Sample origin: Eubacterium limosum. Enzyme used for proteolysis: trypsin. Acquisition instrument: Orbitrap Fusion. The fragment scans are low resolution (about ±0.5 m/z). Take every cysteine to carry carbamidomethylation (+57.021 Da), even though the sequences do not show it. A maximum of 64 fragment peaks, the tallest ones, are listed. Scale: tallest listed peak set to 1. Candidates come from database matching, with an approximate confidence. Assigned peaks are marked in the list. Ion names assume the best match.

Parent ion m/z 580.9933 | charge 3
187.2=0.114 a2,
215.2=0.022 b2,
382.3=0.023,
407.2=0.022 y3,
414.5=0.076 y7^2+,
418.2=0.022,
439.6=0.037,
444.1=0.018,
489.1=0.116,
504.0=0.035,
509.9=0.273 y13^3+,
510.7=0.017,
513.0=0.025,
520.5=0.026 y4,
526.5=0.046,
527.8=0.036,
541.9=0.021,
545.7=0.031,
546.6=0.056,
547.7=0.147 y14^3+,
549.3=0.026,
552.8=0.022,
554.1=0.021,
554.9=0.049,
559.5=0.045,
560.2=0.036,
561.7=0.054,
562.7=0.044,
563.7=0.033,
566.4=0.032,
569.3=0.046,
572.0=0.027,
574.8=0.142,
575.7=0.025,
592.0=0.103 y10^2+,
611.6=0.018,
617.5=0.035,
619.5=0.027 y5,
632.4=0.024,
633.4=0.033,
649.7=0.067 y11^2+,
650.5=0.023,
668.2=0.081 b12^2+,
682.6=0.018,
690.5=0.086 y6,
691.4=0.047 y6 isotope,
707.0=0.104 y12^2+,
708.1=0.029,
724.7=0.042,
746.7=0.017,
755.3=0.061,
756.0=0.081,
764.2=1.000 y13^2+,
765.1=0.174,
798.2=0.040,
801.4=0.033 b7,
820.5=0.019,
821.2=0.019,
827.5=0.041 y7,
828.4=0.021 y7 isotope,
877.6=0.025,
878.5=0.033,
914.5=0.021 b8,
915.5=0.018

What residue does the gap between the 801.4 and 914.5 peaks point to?
Gap of 113.1 observed, consistent with residue mass 113.1 for leucine or isoleucine (L/I).

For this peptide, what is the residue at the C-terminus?
The residue is lysine (K).

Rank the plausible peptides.
  TLNDDKNIHAVLIFK (0.90)
  VLLSDSSKFGRVSFAK (0.05)
The evidence is split between these peptides.

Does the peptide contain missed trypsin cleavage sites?
Cleavage was missed after K6, for a total of 1.

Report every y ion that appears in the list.
y3, y4, y5, y6, y7, y10, y11, y12, y13 and y14.